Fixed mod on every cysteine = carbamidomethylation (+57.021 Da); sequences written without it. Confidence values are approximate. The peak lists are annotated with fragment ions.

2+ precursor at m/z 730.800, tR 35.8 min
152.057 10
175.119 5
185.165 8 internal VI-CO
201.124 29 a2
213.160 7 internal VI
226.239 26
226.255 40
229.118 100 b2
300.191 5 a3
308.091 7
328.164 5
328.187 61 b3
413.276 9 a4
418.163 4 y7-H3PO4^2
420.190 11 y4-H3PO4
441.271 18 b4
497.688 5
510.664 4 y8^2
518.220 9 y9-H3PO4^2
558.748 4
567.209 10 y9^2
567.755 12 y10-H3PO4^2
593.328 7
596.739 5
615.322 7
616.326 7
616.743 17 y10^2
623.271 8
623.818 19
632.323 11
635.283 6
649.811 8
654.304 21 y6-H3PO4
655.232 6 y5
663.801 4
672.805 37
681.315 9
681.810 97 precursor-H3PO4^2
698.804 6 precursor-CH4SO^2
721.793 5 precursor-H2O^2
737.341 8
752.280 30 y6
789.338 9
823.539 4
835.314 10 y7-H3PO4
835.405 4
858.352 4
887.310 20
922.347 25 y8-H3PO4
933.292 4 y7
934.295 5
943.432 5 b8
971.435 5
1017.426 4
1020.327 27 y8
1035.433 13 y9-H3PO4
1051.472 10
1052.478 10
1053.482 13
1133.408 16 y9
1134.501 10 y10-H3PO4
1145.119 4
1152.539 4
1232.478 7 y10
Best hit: VEVIST[Phospho]PHGS[Phospho]M[Oxidation]K (secure, 99%)
Modified residues: phosphorylation on T6, phosphorylation on S10 and oxidation on M11 | Calculated monoisotopic mass: 1459.5819 Da | Backbone bonds with an ion: 7 of 11 | Observed mass: 1459.585 Da | Order taken from the database: V1-E2, G9-K12

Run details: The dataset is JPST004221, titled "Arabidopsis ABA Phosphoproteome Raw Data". The sample analysed here came from Arabidopsis thaliana. The sample: strain: Col-0; genotype: wild type; material: shoot; treatment: abscisic acid (ABA); dose: 50 µM; time: 90 min; extract: phosphopeptide enrichment (HAMMOC). Enzyme: trypsin. Which instrument and fragmentation? Q Exactive and HCD.